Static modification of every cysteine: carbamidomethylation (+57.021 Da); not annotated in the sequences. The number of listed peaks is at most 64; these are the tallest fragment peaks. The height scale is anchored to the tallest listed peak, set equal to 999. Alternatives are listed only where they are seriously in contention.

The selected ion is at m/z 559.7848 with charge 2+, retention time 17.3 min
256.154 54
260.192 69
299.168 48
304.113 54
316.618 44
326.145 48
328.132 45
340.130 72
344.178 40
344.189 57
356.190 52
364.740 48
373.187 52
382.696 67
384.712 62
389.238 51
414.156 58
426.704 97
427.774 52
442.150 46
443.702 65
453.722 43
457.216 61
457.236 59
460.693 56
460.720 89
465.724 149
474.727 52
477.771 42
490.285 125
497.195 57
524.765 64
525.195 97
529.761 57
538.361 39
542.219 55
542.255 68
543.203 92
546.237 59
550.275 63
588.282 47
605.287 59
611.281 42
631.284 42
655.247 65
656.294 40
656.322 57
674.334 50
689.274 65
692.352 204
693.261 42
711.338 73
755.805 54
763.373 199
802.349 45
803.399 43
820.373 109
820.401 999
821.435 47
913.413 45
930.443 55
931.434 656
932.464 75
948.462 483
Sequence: AVQGASDTQ[+0.9840]LK, 0.98
Molecular formula: C46H79N13O19
Share of listed intensity explained: 56%
Backbone bonds with an ion: 7 of 10
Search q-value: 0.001
Source protein: Membrane fusion protein (MFP) family protein (rsaE, A0A0H3C6E1)
Residues: 236-246
Species: Caulobacter vibrioides
Neutral mass: 1117.555 Da
Order not fixed by the main ion series: A1-V2, S6-D7, L10-K11
Peak annotations: 260.192 [y2], 389.238 [y3], 490.285 [y4], 692.352 [y6], 763.373 [y7], 820.401 [y8], 948.462 [y9], 474.727 [y9(2+)], 299.168 [b3], 356.190 [b4], 588.282 [y5-17], 674.334 [y6-18], 373.187 [y7-18(2+)], 930.443 [y9-18], 931.434 [y9-17], 465.724 [y9-18(2+)], 611.281 [b7-18], 304.113 [int. SDT], 344.178 [int. TQ[+0.9840]L]

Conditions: The specimen is from Caulobacter vibrioides NA1000. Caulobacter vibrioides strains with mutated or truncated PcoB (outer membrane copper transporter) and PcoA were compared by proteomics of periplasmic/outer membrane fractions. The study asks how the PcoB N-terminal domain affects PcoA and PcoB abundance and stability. Conditions of this sample: strain: NA1000; medium: PYE. Proteins were subjected to digestion with trypsin. MS/MS acquired on timsTOF Pro.